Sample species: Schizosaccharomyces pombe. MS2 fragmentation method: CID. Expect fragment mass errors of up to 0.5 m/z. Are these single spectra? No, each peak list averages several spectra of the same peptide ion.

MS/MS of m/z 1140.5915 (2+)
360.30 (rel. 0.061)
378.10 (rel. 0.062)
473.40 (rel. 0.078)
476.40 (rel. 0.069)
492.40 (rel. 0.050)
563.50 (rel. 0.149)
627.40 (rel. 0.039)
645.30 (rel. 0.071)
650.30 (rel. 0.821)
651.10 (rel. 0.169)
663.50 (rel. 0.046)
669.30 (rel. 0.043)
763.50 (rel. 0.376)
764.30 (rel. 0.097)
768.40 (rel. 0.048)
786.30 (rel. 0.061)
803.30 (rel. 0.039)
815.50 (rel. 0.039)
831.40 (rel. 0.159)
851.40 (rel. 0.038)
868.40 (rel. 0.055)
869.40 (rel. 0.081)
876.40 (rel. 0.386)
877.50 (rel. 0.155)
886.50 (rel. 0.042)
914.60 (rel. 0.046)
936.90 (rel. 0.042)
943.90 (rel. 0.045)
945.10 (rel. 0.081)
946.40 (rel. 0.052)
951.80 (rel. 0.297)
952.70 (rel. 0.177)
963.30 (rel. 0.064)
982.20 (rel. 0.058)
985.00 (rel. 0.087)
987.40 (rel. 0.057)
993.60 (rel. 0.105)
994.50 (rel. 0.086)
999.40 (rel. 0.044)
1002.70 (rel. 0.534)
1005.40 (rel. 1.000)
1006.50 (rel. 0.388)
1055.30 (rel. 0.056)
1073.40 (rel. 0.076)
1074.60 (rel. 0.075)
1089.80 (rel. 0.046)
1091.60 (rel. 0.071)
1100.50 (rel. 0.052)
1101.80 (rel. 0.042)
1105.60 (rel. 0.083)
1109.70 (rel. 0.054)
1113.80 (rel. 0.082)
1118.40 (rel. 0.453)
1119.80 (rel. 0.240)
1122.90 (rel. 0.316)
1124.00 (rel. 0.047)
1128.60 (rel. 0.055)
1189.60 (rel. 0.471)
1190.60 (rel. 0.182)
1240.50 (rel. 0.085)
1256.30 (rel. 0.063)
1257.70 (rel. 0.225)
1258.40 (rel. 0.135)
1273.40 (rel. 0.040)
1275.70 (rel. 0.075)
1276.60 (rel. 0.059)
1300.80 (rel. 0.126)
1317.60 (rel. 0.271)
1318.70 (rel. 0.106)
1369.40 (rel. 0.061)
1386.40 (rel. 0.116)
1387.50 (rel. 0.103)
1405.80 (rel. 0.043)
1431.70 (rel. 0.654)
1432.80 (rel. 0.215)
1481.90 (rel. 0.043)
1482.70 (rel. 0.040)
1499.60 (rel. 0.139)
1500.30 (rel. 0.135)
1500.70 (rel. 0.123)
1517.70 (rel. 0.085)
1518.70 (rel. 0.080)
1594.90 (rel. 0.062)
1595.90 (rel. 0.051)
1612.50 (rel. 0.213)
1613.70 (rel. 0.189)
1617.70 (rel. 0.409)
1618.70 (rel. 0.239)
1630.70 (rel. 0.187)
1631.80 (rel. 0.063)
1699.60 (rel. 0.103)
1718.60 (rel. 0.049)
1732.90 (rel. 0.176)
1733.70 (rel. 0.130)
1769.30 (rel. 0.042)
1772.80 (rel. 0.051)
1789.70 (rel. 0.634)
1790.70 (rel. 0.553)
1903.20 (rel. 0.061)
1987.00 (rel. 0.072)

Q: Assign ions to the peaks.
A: 650.30 y6+, 763.50 y7+ +L, 876.40 y8+ +L, 1005.40 y9+ +E, 1118.40 y10+ +I, 1189.60 y11+ +A, 1317.60 y12+ +Q, 1431.70 y13+ +N, 1617.70 y14+ +W, 1732.90 y15+ +D, 1789.70 y16+ +G, 951.80 y17++ +I, 1002.70 y18++ +T, 378.10 b3+ +YLT, 963.30 b8+, 1517.70 b13+, 1630.70 b14+ +L, 987.40 y9-H2O+, 1100.50 y10-H2O+, 1772.80 y16-NH3+, 993.60 y18-H2O++, 645.30 b6-H2O+, 831.40 b7-H2O+, 946.40 b8-NH3+, 1073.40 b9-H2O+, 1499.60 b13-H2O+, 877.50 y8+ 13C, 1006.50 y9+ 13C, 1190.60 y11+ 13C, 1318.70 y12+ 13C, 1432.80 y13+ 13C, 1518.70 b13+ 13C, 1618.70 y14+ 13C, 1631.80 b14+ 13C, 1790.70 y16+ 13C

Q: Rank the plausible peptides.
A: YLTIGDWNQAIELLSSSLEK - 99%

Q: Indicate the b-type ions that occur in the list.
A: b3, b8, b13 and b14.

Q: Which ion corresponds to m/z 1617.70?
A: Peak at m/z 1617.70, assigned y14+: the last 14 residues (WNQAIELLSSSLEK), charge 1+.

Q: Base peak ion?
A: m/z 1005.40 is labelled y9+, which refers to the last 9 residues (ELLSSSLEK), charge 1+.